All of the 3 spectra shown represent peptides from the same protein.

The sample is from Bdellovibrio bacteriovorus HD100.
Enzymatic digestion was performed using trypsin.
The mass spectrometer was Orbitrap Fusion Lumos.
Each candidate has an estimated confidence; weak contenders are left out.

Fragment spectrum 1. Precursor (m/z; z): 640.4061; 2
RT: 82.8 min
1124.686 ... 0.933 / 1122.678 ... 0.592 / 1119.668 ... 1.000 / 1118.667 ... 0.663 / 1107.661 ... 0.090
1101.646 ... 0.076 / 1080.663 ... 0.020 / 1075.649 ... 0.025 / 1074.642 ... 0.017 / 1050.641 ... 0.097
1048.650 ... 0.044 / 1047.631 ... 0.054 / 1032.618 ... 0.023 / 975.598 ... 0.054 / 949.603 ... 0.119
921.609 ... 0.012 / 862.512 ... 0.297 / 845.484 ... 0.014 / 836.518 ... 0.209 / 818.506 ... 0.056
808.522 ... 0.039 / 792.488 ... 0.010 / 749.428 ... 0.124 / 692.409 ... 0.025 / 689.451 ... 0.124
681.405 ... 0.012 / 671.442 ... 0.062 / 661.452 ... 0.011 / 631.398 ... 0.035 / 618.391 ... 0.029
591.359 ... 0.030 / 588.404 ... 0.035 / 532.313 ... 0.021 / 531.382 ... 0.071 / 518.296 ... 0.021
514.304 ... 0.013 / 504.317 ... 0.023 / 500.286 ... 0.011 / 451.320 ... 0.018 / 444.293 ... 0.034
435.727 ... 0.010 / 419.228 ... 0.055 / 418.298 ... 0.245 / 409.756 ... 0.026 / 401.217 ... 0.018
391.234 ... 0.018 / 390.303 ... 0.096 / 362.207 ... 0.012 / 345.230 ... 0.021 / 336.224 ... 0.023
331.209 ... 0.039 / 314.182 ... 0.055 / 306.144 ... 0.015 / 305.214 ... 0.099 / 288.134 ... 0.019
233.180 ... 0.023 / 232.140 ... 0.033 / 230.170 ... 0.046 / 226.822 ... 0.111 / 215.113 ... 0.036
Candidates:
1) (tmtpro)-IIGTFIVGR (prob. 99%)
Explained peaks: y2+ +GR at 232.14; y3+ +V at 331.21; y4+ +I at 444.29; y5+ +F at 591.36; y6+ +T at 692.41; y7+ +G at 749.43; y8+ +I at 862.51; b1+ +(tmtpro)-I at 418.30; b2+ +I at 531.38; b3+ +G at 588.40; b4+ +T at 689.45; b5+ +F at 836.52; b6+ +I at 949.60; y2-NH3+ at 215.11; y3-NH3+ at 314.18; y8-NH3+ at 845.48; b4-H2O+ at 671.44; b5-H2O+ at 818.51; a1+ at 390.30; a4+ at 661.45; a5+ at 808.52; a6+ at 921.61; prec-H2O++ at 631.40; int. GTF-H2O at 288.13; int. GTF at 306.14; int. TFI at 362.21; int. IGTF at 419.23; cleaved tag at 305.21

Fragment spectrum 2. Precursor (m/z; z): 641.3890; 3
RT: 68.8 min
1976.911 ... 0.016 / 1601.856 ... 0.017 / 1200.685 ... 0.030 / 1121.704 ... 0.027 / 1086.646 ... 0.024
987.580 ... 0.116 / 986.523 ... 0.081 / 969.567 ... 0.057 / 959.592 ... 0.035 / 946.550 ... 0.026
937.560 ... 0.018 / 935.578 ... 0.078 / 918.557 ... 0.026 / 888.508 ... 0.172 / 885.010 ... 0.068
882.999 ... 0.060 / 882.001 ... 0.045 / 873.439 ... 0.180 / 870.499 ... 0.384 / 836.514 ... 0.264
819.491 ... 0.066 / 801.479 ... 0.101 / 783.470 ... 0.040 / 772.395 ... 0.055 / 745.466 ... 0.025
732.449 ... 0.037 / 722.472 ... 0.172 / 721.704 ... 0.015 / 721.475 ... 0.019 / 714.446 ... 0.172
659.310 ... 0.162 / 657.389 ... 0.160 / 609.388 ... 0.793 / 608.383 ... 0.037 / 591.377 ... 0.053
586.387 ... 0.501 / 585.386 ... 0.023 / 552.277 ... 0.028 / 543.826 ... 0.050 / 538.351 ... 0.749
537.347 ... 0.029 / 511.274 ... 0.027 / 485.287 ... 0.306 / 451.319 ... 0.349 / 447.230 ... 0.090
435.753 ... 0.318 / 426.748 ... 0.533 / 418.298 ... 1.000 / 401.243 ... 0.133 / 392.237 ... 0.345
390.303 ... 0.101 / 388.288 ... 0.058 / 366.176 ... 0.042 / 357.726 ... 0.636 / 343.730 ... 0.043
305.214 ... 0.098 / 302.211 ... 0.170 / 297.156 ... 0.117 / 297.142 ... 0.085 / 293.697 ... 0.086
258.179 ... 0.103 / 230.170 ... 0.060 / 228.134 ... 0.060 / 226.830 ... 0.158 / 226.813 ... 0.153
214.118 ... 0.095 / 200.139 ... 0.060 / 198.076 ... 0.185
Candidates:
1) (tmtpro)-IPAQSSVVNLASK(tmtpro) (prob. 99%)
Explained peaks: y1+ +K(tmtpro) at 451.32; y2+ +S at 538.35; y3+ +A at 609.39; y4+ +L at 722.47; y5+ +N at 836.51; y6+ +V at 935.58; b1+ +(tmtpro)-I at 418.30; b3+ +PA at 586.39; b4+ +Q at 714.45; b5+ +S at 801.48; b6+ +S at 888.51; b7+ +V at 987.58; b8+ +V at 1086.65; b9+ +N at 1200.69; y3-H2O+ at 591.38; y5-NH3+ at 819.49; y6-NH3+ at 918.56; b5-H2O+ at 783.47; b6-H2O+ at 870.50; b7-H2O+ at 969.57; a1+ at 390.30; int. NL-CO at 200.14; int. VN at 214.12; int. NL at 228.13; int. PAQ at 297.16; cleaved tag at 305.21

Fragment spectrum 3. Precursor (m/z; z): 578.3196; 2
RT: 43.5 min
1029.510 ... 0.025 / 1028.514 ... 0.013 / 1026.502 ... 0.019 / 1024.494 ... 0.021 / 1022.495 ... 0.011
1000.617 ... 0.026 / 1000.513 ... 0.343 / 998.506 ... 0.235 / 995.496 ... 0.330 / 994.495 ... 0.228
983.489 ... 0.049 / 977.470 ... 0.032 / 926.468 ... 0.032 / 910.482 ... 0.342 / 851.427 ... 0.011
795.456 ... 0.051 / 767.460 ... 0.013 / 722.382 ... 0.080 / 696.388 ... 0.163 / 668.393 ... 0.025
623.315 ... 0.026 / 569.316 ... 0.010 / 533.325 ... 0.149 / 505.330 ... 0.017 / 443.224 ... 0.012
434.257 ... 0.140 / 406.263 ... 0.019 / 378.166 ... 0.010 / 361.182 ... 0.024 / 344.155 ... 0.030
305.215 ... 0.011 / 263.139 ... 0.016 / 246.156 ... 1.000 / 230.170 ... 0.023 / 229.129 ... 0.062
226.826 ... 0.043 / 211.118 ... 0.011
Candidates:
1) (tmtpro)-EVYVDAR (prob. 98%)
Explained peaks: y2+ +AR at 246.16; y3+ +D at 361.18; y5+ +YV at 623.32; y6+ +V at 722.38; b1+ +(tmtpro)-E at 434.26; b2+ +V at 533.33; b3+ +Y at 696.39; b4+ +V at 795.46; b5+ +D at 910.48; y2-NH3+ at 229.13; y3-NH3+ at 344.16; y4-NH3+ at 443.22; a1+ at 406.26; a2+ at 505.33; a3+ at 668.39; a4+ at 767.46; prec-H2O++ at 569.32; int. VY at 263.14; int. YVD at 378.17; cleaved tag at 305.22

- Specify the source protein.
  Uncharacterized protein (Bd2212, Q6ML11).

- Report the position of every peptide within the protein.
  EVYVDAR (190-196), IPAQSSVVNLASK (626-638), IIGTFIVGR (868-876).

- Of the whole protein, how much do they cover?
  In residues: 29 of 995, or 3%.